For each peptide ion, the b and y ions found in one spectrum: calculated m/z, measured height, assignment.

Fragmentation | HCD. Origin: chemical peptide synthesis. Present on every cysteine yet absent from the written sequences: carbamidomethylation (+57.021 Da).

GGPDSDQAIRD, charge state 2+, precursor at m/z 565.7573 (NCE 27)
115.050 10 b2
134.045 3 y1
212.103 31 b3
290.146 197 y2
327.130 70 b4
403.230 73 y3
414.162 41 b5
460.209 2 y8^2
474.267 108 y4
499.239 44 b10^2
508.736 999 y9^2
529.189 22 b6
537.247 78 y10^2
602.326 97 y5
657.247 12 b7
717.353 114 y6
728.285 20 b8
804.385 146 y7
841.369 25 b9
919.412 84 y8
1016.464 13 y9

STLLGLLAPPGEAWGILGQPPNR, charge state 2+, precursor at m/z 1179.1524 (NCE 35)
175.119 130 y1
472.277 76 b5
483.267 248 y4
585.361 68 b6
668.347 54 y6
746.389 65 y14^2
794.915 545 y15^2
951.537 85 y9
1208.653 102 y11
1394.718 82 y13
1491.770 137 y14
1588.823 999 y15
1659.860 181 y16
1772.944 78 y17

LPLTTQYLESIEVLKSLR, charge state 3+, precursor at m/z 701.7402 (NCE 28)
175.119 56 y1
211.144 438 b2
288.203 18 y2
308.711 27 y5^2
324.228 124 b3
358.245 50 y6^2
375.235 119 y3
422.766 61 y7^2
425.276 81 b4
503.330 139 y4
522.824 73 y9^2
526.324 21 b5
587.346 75 y10^2
616.414 113 y5
643.888 53 y11^2
654.382 71 b6
715.482 126 y6
725.419 207 y12^2
789.448 205 y13^2
817.445 122 b7
839.972 346 y14^2
844.525 203 y7
864.993 30 b15^2
890.496 642 y15^2
947.038 999 y16^2
995.565 191 y17^2
1044.641 66 y9
1059.572 40 b9
1146.604 32 b10
1173.684 71 y10
1388.731 27 b12
1449.831 22 y12

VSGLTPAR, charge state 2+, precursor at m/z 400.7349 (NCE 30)
175.119 152 y1
187.108 237 b2
222.632 31 y4^2
244.129 80 b3
343.209 269 y3
351.201 28 y7^2
357.213 34 b4
444.257 453 y4
557.341 75 y5
614.362 911 y6
701.394 999 y7

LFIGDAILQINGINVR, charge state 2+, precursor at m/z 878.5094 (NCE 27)
261.160 383 b2
388.230 233 y3
558.336 184 y5
617.329 270 b6
672.379 331 y6
730.413 322 b7
748.433 159 y14^2
785.463 361 y7
913.521 568 y8
1026.605 999 y9
1139.690 324 y10
1382.775 303 y13

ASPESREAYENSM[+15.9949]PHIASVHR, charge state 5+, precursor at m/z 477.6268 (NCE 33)
156.593 87 y2^2
159.076 569 b2
175.119 643 y1
306.175 134 y8^3
312.178 626 y2
410.233 400 y7^2
411.246 169 y3
458.759 829 y8^2
498.278 370 y4
532.277 104 y9^2
569.315 999 y5
575.793 156 y10^2
632.814 307 y11^2
667.318 276 y17^3
682.399 670 y6
697.336 241 y12^2
710.332 361 y18^3
819.458 159 y7
916.511 318 y8

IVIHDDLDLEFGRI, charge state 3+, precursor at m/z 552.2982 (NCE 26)
132.102 60 y1
213.160 86 b2
246.650 87 y4^2
288.203 15 y2
311.171 15 y5^2
345.224 296 y3
347.182 27 b6^2
367.713 90 y6^2
403.724 10 b7^2
461.237 229 b8^2
463.303 25 b4
492.293 999 y4
517.779 39 b9^2
578.330 18 b5
621.336 632 y5
665.325 24 y11^2
693.357 92 b6
721.867 87 y12^2
734.420 143 y6
762.396 31 b13^2
771.402 44 y13^2
806.441 86 b7
849.446 75 y7
921.468 760 b8
1034.552 194 b9
1163.594 81 b10
1192.584 10 y10

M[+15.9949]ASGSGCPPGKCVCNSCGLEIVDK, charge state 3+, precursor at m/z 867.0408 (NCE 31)
147.113 100 y1
219.080 441 b2
262.140 194 y2
306.112 94 b3
361.208 209 y3
363.133 49 b4
450.165 37 b5
474.292 140 y4
507.187 40 b6
603.335 70 y5
667.217 49 b7
773.440 52 y7
869.900 37 y15^2
918.426 140 y16^2
933.471 73 y8
966.952 999 y17^2
1020.503 63 y9
1046.968 51 y18^2
1075.479 73 y19^2
1118.995 60 y20^2
1134.546 93 y10
1147.505 128 y21^2
1191.021 155 y22^2
1294.577 130 y11